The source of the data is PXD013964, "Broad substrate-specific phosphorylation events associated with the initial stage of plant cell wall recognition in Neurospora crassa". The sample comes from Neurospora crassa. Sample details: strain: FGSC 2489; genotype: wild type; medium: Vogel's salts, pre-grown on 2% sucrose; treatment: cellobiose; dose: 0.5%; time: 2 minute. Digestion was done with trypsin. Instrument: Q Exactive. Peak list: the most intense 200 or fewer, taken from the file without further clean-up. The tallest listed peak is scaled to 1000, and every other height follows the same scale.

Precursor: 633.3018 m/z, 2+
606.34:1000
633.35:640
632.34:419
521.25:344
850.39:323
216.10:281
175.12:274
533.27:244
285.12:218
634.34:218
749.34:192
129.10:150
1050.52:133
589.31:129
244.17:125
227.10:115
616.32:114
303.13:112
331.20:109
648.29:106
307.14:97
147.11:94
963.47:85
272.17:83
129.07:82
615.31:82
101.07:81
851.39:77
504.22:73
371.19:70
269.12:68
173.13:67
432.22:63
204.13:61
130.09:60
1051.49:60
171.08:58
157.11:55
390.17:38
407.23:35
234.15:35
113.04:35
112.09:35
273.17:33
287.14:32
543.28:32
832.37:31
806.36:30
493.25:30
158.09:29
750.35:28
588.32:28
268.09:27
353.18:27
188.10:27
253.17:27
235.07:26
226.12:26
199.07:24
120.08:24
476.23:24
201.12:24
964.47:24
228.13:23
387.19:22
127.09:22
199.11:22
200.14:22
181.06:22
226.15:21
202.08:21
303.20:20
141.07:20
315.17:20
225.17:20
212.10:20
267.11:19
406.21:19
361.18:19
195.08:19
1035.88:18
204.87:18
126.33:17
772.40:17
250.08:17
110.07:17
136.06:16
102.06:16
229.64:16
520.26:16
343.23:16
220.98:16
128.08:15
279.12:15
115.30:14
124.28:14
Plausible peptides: {"TNSLTTDTAADR": "99%"}
Modified residues: none | Formula: C49H84N16O23 | Calculated mass: 1264.5895 Da | Share of listed intensity explained: 30% | Bond coverage: 9 of 11 | Species: Neurospora crassa
Ions assigned:
R-NH3 immonium	112.09
y1-H2O	157.11
y1-NH3	158.09
y1	175.12
a2	188.10
b2-NH3	199.07
b2	216.10
b3-H2O	285.12
b3	303.13
NSL internal	315.17
y3	361.18
y4	432.22
y5	533.27
y6	648.29
y7	749.34
y7 isotope	750.35
y8-H2O	832.37
y8	850.39
y8 isotope	851.39
y9	963.47
y9 isotope	964.47
y10	1050.52